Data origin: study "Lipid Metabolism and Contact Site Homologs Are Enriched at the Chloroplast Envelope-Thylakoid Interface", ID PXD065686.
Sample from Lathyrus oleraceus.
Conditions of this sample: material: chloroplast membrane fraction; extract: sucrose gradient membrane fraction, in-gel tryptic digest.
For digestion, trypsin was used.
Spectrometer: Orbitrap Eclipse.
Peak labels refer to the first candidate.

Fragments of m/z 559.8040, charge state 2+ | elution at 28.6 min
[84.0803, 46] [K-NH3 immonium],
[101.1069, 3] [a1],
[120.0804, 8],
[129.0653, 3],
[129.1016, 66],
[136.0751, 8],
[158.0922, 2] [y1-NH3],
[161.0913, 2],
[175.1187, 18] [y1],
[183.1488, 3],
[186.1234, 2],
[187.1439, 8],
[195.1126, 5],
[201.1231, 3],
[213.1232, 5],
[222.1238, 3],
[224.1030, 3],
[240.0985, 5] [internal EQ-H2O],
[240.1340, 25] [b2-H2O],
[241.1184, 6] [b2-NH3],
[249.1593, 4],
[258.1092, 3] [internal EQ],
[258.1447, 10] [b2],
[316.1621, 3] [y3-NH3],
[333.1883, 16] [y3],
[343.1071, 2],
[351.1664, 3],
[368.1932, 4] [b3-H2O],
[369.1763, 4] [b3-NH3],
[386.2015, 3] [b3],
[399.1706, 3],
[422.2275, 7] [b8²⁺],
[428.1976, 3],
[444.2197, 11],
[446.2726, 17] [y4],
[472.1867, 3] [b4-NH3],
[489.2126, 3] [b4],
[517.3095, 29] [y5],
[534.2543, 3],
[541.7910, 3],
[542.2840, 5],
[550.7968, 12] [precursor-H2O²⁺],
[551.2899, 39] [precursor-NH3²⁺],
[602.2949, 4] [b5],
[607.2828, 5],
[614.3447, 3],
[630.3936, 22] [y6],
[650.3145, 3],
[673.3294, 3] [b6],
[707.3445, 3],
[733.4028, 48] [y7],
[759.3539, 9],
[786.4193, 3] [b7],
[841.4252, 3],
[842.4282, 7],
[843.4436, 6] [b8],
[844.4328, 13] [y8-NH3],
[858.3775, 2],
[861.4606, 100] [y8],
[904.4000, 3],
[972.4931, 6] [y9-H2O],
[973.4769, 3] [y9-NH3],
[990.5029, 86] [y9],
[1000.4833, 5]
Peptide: KEQCLALGTR (secure)
Modifications: none | Chemical formula: C46H83N15O15S | Calculated mass: 1117.5914 Da | Mass error: +1.8 ppm | Share of listed intensity explained: 74% | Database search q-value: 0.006 | Observed mass: 1117.593 Da